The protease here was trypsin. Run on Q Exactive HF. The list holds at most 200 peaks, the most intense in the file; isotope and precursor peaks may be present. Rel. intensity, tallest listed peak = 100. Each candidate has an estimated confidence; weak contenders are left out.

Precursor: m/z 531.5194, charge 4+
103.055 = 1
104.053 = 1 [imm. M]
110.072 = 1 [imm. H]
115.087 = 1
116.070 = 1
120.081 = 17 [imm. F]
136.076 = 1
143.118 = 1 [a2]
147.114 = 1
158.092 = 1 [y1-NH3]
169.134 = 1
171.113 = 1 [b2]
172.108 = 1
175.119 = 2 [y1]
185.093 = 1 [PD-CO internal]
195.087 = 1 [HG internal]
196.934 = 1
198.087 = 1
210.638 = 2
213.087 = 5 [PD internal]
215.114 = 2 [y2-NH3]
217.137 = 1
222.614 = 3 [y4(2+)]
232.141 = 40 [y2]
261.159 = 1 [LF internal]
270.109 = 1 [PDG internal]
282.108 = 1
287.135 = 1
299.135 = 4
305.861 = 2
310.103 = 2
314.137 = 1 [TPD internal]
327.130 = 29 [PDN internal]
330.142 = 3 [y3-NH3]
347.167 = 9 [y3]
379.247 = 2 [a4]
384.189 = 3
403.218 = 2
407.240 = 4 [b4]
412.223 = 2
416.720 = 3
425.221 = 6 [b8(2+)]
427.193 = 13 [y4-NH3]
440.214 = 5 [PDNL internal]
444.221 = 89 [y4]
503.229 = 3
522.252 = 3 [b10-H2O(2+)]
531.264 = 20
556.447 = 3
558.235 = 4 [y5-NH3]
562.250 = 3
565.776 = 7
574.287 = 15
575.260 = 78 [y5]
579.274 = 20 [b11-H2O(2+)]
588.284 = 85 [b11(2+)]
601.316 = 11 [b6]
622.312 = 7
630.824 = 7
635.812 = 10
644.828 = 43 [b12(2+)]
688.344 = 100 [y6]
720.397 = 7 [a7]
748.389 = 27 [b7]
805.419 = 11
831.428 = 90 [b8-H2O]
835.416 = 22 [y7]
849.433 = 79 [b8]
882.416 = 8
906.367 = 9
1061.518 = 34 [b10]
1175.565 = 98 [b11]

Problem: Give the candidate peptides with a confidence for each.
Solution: GLVHGHFTPDNLFIMPDGR
Est. probability: 99%

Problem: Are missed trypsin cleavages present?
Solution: None were missed.